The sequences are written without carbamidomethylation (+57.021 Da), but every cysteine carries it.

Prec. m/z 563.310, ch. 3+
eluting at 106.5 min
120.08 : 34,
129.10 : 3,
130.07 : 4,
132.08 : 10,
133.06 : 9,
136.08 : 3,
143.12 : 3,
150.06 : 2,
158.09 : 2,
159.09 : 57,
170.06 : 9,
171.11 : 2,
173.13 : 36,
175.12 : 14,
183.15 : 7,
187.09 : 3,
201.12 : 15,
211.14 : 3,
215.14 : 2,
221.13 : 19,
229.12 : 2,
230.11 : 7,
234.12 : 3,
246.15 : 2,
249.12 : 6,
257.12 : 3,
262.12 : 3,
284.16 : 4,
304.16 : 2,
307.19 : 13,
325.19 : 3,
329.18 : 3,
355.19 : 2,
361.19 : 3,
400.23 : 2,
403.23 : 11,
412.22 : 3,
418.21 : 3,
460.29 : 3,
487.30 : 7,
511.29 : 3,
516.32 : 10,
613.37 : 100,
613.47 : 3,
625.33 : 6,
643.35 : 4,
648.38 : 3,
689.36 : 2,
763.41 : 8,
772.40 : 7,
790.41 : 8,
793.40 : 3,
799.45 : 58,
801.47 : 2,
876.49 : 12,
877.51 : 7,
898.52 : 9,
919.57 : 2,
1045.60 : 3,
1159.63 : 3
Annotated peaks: {"y1+": 175.12, "y2+": 304.16, "y3+": 403.23, "y4+": 516.32, "y5+": 613.37, "y5++": 307.19, "y6+": 799.45, "y6++": 400.23, "y7+": 898.52, "y8+": 1045.60, "y9+": 1159.63, "b2+": 201.12, "b7+": 643.35, "b8+": 790.41, "y1-NH3+": 158.09, "b3-H2O+": 284.16, "b4-H2O+": 355.19, "b5-H2O+": 412.22, "b6-H2O+": 511.29, "b7-H2O+": 625.33, "b8-H2O+": 772.40, "a2+": 173.13, "int. PI-CO": 183.15, "int. PI": 211.14, "int. LT": 215.14, "int. VE": 229.12, "int. TAG": 230.11, "int. NF-CO": 234.12, "int. NF": 262.12, "int. TAGV": 329.18, "int. VNF": 361.19, "int. GVNF": 418.21, "imm(F)": 120.08, "imm(W)": 159.09}
Putative peptide: SLTAGVNFVWPIVER (confident)
Mods: none
Theoretical neutral mass: 1686.9093 Da
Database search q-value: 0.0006
Measured neutral mass: 1686.908 Da
Residues whose order the peaks leave open: S1-L2, T3-V6

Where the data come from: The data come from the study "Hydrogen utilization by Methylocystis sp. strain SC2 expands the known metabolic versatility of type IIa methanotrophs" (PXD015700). Sampled organism(s): Methylocystis hydrogenophila. Sample details: strain: SC2; material: cells. For digestion, trypsin was used. Recorded on Q Exactive.